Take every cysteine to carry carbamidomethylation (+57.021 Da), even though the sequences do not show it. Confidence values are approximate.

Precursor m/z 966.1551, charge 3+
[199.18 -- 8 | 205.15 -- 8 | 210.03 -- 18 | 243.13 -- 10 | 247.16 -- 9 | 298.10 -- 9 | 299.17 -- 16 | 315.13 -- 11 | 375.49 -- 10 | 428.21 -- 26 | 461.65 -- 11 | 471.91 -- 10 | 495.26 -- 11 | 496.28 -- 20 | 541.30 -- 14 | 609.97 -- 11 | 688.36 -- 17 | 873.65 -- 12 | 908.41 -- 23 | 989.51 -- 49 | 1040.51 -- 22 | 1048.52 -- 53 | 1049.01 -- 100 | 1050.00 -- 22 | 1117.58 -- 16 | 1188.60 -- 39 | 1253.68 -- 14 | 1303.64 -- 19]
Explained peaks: 989.51 y9+, 495.26 y9++, 1117.58 y11+ +GA, 1188.60 y12+ +A, 1303.64 y13+ +D, 1048.52 y20++, 299.17 b3+ +IGQ, 428.21 b4+ +E, 541.30 b5+ +L, 243.13 internal EL, 315.13 internal GQE
Top candidate: IGQELLFPPQENVQDAGAPGGHTQNLR(+10.01)
Conf.: probable
Mods: a heavy SILAC label on R27
Chemical formula: C119[13C]6H196N34[15N]4O41
Calculated mass: 2895.4503 Da
Cleavages seen: 8 of 26
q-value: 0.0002
Source protein: Protein PRRC2B (PRRC2B, Q5JSZ5)
Location: 825-851
Species: Homo sapiens
Neutral mass: 2895.443 Da
Stretches of unproven order: I1-Q3, L6-F7, P8-Q14, G17-A18, P19-R27

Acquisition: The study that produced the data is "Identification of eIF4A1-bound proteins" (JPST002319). This sample is of Homo sapiens origin. Sample details: strain: HEK293; material: cells; extract: streptavidin pulldown; silac mix: light naive cells vs heavy SBP-tagged eIF4A1-expressing cells. Proteins were cut into peptides with trypsin. Instrument for these spectra: Q Exactive.